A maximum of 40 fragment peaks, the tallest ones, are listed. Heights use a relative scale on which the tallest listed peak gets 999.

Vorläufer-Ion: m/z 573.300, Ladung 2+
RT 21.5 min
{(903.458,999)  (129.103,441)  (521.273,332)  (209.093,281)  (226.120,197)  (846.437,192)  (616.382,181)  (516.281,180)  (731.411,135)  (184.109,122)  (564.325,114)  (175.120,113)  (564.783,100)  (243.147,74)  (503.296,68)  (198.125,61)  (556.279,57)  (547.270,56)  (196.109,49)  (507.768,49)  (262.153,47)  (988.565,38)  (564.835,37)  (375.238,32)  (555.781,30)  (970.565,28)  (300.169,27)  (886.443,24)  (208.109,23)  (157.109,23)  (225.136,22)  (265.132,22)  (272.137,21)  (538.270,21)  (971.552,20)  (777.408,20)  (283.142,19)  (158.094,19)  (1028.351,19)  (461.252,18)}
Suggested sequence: NKGDDLQISR
ID confidence: 99%
Modified residues: none
Bond coverage: 9 of 9
Protein match: Glucose-induced degradation protein 8 homolog isoform X1 (LOC113502272, A0A7E5WFU8)
Measured neutral mass: 1144.585 Da
Annotation: y1-H2O+ 157.109, y1-NH3+ 158.094, y1+ 175.120, b2-H2O+ 225.136, b2-NH3+ 226.120, b2+ 243.147, y2+ 262.153, b3-NH3+ 283.142, b3+ 300.169, y3+ 375.238, y4+ 503.296, y9-NH3++ 507.768, y9++ 516.281, y5+ 616.382, y6+ 731.411, y7+ 846.437, y8+ 903.458

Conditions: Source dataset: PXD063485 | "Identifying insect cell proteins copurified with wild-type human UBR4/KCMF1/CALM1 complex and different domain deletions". Sample species: Trichoplusia ni. Human UBR4/KCMF1/CALM1 E4 ubiquitin ligase complexes (wild type and deletions of the KCMF1 ZZ-DZB domain, the UBR4 BS2 domain or the UBR4 UBL domain) were purified from insect cells. LC-MS identified insect proteins that copurify with the complexes, looking for proteins lost on domain deletion. Digests with three proteases were used to map the native N-termini of the copurified proteins. Each run is a combined search result covering several complex variants. Experimental condition: strain: High Five cells; material: purified recombinant human UBR4/KCMF1/CALM1 complex with copurified insect proteins; extract: HisTrap affinity and size-exclusion purification. Protease for the digest: trypsin. The peptide ions were fragmented by HCD; the mass spectrometer was Orbitrap Exploris 480.